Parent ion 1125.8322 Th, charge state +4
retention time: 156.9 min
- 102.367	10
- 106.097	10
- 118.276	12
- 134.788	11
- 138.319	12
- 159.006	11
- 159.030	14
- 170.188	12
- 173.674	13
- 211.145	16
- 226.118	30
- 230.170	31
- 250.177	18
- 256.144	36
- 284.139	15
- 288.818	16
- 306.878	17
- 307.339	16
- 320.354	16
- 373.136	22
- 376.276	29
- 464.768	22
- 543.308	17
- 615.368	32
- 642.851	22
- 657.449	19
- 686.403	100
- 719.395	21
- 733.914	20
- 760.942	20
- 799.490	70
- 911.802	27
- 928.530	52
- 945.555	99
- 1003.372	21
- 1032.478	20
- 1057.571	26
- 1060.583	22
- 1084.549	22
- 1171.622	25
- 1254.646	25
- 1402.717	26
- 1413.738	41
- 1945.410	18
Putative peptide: [TMT6plex]-GISQAIEENLEPWPQAWDDSLLNGSPLLHDPSASINK[TMT6plex], 90%
Chemical formula: C195[13C]8H313N49[15N]2O64 | Calculated mass: 4499.3015 Da | Error: -0.4 ppm | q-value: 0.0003 | Protein match: Phosphoglucomutase 2 (PGM2, A0ABI7YVM4) | Species: Felis catus | Order not shown by the fragments: G1-Q4, L10-E11, P12-W13, P14-A16, W17-S25, P26-H29, P31-N36
Assignments:
b5	686.403
y7	945.555
b6	799.490
b7	928.530
b11	1413.738
PW-CO internal	256.144
b4	615.368
cleaved tag	230.170
PQ internal	226.118
y1	376.276
y24++	1402.717
b8	1057.571
b9	1171.622
y21++	1254.646
EEN internal	373.136
y7-NH3++	464.768
y8	1060.583
y12++	760.942
PL internal	211.145
PW internal	284.139

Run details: The sample material stems from Felis catus. Sample details: material: kidney medulla. Digest: trypsin. Spectra were acquired on Orbitrap Fusion Lumos.